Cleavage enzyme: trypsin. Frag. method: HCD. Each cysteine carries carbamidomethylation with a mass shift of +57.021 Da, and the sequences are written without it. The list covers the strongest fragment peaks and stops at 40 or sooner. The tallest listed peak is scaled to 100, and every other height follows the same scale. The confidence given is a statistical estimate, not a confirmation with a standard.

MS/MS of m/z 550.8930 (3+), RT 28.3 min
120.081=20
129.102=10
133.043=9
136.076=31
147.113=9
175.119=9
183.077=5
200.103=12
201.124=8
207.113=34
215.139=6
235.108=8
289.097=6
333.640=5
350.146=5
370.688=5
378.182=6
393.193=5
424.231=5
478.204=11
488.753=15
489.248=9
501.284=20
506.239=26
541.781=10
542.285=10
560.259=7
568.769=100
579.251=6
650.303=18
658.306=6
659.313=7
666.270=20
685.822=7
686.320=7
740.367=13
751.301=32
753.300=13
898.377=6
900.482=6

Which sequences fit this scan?
(pyro)-QTHQTGDFSCGACAK
Assignment confidence: very strong
Alternative assignments: none

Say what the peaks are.
147.11 (y1) | 378.18 (y3) | 506.24 (y5) | 666.27 (y6) | 333.64 (y6++) | 753.30 (y7) | 350.15 (b3) | 478.20 (b4) | 579.25 (b5) | 751.30 (b7) | 898.38 (b8) | 129.10 (y1-H2O) | 201.12 (y2-NH3) | 289.10 (int. CGA) | 120.08 (F immonium) | 133.04 (C(cam) immonium)

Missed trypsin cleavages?
None.

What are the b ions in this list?
b3, b4, b5, b7 and b8.

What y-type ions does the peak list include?
y1, y3, y5, y6 and y7.

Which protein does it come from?
Zinc finger protein 646 (ZNF646, O15015), residues 637 to 651.